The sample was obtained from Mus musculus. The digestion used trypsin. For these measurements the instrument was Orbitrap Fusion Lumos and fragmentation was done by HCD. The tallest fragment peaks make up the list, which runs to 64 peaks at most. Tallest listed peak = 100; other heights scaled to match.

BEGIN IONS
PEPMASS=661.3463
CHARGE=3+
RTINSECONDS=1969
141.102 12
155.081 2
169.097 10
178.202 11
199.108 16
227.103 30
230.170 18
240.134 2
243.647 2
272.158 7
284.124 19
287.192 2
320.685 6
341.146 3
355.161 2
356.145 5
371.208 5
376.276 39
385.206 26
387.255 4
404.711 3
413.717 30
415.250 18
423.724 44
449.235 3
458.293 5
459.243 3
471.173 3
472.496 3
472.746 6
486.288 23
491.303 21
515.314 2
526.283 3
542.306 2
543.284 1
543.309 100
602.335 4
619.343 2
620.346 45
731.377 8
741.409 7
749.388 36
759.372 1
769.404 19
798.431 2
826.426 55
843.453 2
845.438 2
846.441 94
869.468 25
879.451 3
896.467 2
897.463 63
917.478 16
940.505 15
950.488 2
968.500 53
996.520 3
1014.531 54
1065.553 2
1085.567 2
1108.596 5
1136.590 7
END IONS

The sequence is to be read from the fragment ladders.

Neutral precursor mass: 1981.017 Da, from m/z 661.3463 at charge 3+.

Reading from the C-terminal end, the y series starts at water plus a proton (19.018):
y1 376.276: +357.258 = K(+229.16)
y2 491.303: +115.027 = D
y3 620.346: +129.043 = E
y4 749.388: +129.042 = E
y5 846.441: +97.053 = P
y6 917.478: +71.037 = A
y7 1014.531: +97.053 = P
y8 1085.567: +71.036 = A
Difference between MH+ and the last y ion: 896.46 = an unresolved gap

We read the b series from the N-terminus, starting from a proton (1.007):
b1 287.192: +286.185 = G with the terminal +229.16
b2 415.250: +128.058 = Q
b3 486.288: +71.038 = A
b4 543.309: +57.021 = G
b6 769.404: +226.095 = possibly E + P
b7 826.426: +57.022 = G
b8 897.463: +71.037 = A
b9 968.500: +71.037 = A
b10 1065.553: +97.053 = P
b11 1136.590: +71.037 = A

So far the sequence reads [+229.1629]-GQAG{226.095}GAAPAPEEDK[+229.1629], with masses in place of the unread parts.

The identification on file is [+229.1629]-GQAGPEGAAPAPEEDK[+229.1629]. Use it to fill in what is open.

Gap 226.095 -> PE (226.095)
Peptide mass: 1981.016 Da (calculated).

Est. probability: 99%
Peak annotations:
- y1 +K[+229.1629], 376.28
- y2 +D, 491.30
- y3 +E, 620.35
- y4 +E, 749.39
- y5 +P, 846.44
- y5++, 423.72
- y6 +A, 917.48
- y6++, 459.24
- y7 +P, 1014.53
- y8 +A, 1085.57
- y8++, 543.28
- b1 +[+229.1629]-G, 287.19
- b2 +Q, 415.25
- b3 +A, 486.29
- b4 +G, 543.31
- b6 +PE, 769.40
- b7 +G, 826.43
- b8 +A, 897.46
- b9 +A, 968.50
- b10 +P, 1065.55
- b11 +A, 1136.59
- y3-H2O, 602.34
- y4-H2O, 731.38
- y7-H2O, 996.52
- b4-NH3, 526.28
- b8-H2O, 879.45
- b9-H2O, 950.49
- a2, 387.26
- a3, 458.29
- a4, 515.31
- a6, 741.41
- a7, 798.43
- a8, 869.47
- a9, 940.51
- a11, 1108.60
- int AP-CO, 141.10
- int GP, 155.08
- int AP, 169.10
- int PE-CO, 199.11
- int PE, 227.10
- int AAP, 240.13
- int GPE, 284.12
- int GPEG, 341.15
- int AGPE, 355.16
- int PEE, 356.15
- int PEED, 471.17
- cleaved tag, 230.17